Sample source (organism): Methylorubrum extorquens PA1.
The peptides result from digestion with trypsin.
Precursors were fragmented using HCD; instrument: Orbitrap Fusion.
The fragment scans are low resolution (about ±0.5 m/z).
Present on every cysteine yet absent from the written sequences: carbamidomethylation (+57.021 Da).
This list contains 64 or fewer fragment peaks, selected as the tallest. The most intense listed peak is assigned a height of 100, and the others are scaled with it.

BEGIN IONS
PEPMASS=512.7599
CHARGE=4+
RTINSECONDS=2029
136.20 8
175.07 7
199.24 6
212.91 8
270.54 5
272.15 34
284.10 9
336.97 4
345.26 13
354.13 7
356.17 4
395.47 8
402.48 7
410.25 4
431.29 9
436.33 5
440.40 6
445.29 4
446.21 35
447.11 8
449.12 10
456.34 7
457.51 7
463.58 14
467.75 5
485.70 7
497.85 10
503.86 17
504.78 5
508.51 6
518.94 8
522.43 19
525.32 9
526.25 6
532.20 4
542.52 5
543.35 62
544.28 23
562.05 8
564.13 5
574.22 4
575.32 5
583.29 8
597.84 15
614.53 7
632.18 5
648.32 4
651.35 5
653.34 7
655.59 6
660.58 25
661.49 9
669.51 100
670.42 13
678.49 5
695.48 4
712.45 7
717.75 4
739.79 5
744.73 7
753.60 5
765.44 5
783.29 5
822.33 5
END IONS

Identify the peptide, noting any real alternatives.
CKGHLGHVFEDGPAPTGLR [99%]

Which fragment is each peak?
175.07 y1, 272.15 y5(2+) or b2-NH3, 345.26 y3, 446.21 y4, 447.11 y4+i, 497.85 y10-H2O(2+), 518.94 b9(2+), 525.32 y5-H2O, 543.35 y5, 544.28 y5+i, 583.29 b10(2+), 614.53 y6, 653.34 b6, 660.58 b12-H2O(2+), 669.51 b12(2+)